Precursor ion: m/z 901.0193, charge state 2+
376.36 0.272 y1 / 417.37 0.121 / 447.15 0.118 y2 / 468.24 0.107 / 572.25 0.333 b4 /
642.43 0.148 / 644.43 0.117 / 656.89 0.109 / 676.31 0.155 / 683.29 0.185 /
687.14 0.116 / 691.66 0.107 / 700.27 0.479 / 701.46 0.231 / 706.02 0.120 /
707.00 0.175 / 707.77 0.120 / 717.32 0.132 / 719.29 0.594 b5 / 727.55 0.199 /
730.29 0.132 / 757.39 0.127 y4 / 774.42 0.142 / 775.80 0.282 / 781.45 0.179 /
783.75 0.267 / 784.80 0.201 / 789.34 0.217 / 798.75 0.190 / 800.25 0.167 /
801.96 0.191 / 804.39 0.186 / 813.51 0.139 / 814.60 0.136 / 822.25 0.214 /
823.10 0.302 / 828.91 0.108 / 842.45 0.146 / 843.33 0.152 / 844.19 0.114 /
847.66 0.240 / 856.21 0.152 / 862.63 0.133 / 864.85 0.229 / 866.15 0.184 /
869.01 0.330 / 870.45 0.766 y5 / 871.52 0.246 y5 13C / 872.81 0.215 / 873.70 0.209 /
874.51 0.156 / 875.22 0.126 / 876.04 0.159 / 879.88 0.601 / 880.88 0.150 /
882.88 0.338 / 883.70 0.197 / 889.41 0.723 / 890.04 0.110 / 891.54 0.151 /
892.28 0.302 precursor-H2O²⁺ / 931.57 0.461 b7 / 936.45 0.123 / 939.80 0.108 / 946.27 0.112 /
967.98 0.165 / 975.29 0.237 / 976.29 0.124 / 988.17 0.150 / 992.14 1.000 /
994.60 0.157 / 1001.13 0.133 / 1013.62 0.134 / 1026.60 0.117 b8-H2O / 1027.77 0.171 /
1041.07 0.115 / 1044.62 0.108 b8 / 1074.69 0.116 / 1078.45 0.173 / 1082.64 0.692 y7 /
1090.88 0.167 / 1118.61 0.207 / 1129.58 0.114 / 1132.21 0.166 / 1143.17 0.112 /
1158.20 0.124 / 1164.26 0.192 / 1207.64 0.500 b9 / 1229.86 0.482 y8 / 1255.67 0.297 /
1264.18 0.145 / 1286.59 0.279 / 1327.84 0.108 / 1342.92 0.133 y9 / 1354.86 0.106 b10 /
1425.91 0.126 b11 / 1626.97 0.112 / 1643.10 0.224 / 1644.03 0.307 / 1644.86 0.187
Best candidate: (+229.16)-AGTLFPDIYFAK(+229.16) (99%)
Formula: C82[13C]8H135N15[15N]2O21
Theoretical neutral mass: 1800.0228 Da
Precursor error: +0.7 ppm
Share of listed intensity explained: 25%
Backbone bonds with an ion: 8 of 11
Protein match: protein disulfide-isomerase (PAPYR_2003, A0ABQ8UVN5)
Location: 86-97
Organism: Paratrimastix pyriformis
Order not fixed by the main ion series: A1-T3, P6-D7

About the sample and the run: Species sampled: Paratrimastix pyriformis. Sample conditions: material: cells; tmt channels: differential centrifugation subcellular fractions (LOPIT). Protein digestion was performed with trypsin. The instrument in this experiment was Orbitrap Fusion; ions were fragmented by CID. Expect fragment mass errors of up to 0.5 m/z.